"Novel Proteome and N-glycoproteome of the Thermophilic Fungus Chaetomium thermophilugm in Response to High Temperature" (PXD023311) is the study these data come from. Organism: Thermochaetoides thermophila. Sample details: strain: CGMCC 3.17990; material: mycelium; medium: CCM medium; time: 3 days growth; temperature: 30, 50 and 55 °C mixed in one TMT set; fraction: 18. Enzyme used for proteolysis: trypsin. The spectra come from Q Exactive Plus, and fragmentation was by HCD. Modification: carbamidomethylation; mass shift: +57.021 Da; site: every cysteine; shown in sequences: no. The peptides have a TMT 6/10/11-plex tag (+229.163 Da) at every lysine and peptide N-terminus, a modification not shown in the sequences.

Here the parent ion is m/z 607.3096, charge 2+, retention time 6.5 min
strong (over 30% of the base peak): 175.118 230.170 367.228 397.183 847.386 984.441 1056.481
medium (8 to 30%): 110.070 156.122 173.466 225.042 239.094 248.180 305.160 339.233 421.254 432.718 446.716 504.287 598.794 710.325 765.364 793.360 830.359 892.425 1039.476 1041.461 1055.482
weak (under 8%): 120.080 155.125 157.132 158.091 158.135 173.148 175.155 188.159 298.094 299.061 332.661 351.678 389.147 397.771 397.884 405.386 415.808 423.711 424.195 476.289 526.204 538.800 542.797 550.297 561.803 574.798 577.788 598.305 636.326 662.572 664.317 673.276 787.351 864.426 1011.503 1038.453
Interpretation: HHCEVFR (very high, 99%)
Elemental formula: C50[13C]4H81N16[15N]O13S | Theoretical neutral mass: 1212.6025 Da | Share of listed intensity explained: 58% | Bonds covered: 6 of 6 | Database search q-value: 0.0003 | Source protein: Uncharacterized protein (CTHT_0052600, G0SDQ3) | Position in protein: 232-238 | Species: Chaetomium thermophilum | Neutral mass: 1212.605 Da
Fragment assignments:
175.118	y1
421.254	y3
550.297	y4
710.325	y5
847.386	y6
424.195	y6(2+)
367.228	b1
504.287	b2
664.317	b3
793.360	b4
397.183	b4(2+)
892.425	b5
446.716	b5(2+)
158.091	y1-NH3
305.160	y2-NH3
830.359	y6-NH3
339.233	a1
476.289	a2
636.326	a3
765.364	a4
864.426	a5
598.305	p-H2O(2+)
598.794	p-NH3(2+)
298.094	int(HC)
389.147	int(CEV)
526.204	int(HCEV)
110.070	H immonium
120.080	F immonium
230.170	cleaved tag